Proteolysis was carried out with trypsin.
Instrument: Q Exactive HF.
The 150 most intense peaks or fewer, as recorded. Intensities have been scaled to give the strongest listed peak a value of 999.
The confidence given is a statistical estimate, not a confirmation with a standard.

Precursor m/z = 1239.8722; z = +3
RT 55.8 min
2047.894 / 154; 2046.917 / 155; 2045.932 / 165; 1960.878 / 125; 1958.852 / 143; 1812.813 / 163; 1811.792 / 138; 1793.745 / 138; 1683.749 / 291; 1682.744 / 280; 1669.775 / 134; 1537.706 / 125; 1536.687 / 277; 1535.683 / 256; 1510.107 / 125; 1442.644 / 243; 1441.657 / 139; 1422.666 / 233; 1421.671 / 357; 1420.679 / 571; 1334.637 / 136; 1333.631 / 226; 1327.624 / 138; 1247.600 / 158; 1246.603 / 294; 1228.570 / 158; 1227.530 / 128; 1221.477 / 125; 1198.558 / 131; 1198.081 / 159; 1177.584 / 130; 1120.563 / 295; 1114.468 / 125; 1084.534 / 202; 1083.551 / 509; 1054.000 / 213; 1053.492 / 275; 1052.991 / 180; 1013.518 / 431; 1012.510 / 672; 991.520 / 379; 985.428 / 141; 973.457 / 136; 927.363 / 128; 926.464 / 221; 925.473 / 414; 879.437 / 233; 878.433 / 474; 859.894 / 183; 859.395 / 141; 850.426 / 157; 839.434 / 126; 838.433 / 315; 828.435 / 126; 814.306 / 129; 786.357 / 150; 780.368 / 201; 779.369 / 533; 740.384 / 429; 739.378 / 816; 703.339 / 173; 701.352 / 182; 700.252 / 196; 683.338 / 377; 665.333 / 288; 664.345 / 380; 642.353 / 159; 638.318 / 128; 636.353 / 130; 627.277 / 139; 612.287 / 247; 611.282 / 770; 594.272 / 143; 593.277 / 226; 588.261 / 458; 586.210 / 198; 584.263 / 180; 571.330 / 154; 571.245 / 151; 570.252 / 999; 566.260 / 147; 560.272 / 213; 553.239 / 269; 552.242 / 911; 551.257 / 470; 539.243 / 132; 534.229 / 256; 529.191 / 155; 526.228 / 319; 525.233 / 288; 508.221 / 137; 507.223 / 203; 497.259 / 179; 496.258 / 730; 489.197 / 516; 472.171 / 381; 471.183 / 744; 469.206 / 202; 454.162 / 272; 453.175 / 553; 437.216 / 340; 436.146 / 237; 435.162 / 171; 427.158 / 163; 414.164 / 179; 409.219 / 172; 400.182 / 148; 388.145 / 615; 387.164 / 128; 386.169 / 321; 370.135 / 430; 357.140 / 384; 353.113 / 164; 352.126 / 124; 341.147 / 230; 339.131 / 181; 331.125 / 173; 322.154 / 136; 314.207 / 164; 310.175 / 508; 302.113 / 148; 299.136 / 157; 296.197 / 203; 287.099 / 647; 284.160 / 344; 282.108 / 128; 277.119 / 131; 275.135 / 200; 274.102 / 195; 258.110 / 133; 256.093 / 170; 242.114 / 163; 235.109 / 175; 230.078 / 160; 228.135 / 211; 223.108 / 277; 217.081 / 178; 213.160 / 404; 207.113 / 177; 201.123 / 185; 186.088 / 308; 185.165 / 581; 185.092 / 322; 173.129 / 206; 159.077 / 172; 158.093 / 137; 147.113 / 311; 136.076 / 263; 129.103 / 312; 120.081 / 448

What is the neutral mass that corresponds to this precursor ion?
Evaluating 3 × (m/z − 1.00728) gives 3716.595 Da.

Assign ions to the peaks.
147.113 = y1 +K | 310.175 = y2 +Y | 496.258 = y3 +W | 611.282 = y4 +D | 739.378 = y5 +K | 838.433 = y6 +V | 925.473 = y7 +S | 1012.510 = y8 +S | 1083.551 = y9 +A | 1246.603 = y10 +Y | 1333.631 = y11 +S | 1420.679 = y12 +S | 1535.683 = y13 +D | 1682.744 = y14 +F | 1811.792 = y15 +E | 1958.852 = y16 +F | 2045.932 = y17 +S | 287.099 = b4 | 388.145 = b5 +T | 489.197 = b6 +T | 588.261 = b7 +V | 701.352 = b8 +I | 129.103 = y1-H2O | 593.277 = y4-H2O | 1793.745 = y35-NH3++ | 370.135 = b5-H2O | 471.183 = b6-H2O | 570.252 = b7-H2O | 683.338 = b8-H2O | 159.077 = int SA | 173.129 = int TV-CO | 185.092 = int PS | 185.165 = int VI-CO | 201.123 = int TV | 207.113 = int SF-CO | 213.160 = int VI | 217.081 = int DT | 228.135 = int IGG | 230.078 = int GGD | 235.109 = int SF | 242.114 = int GPS | 256.093 = int GDT-H2O | 274.102 = int GDT | 277.119 = int FE | 296.197 = int TVI-H2O | 299.136 = int GGPS | 302.113 = int DW | 314.207 = int TVI | 331.125 = int GGDT | 357.140 = int PSGD | 472.171 = int PSGDD | 529.191 = int PSGDDG | 120.081 = imm(F) | 136.076 = imm(Y) | 497.259 = y3 iso1 | 612.287 = y4 iso1 | 740.384 = y5 iso1 | 839.434 = y6 iso1 | 1013.518 = y8 iso1 | 1247.600 = y10 iso1 | 1334.637 = y11 iso1 | 1421.671 = y12 iso1 | 1422.666 = y12 iso2 | 1536.687 = y13 iso1 | 1683.749 = y14 iso1

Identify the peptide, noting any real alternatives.
GGGDTTVIGGPSGDDGGNSASFEFDSSYASSVKDWYK (firm)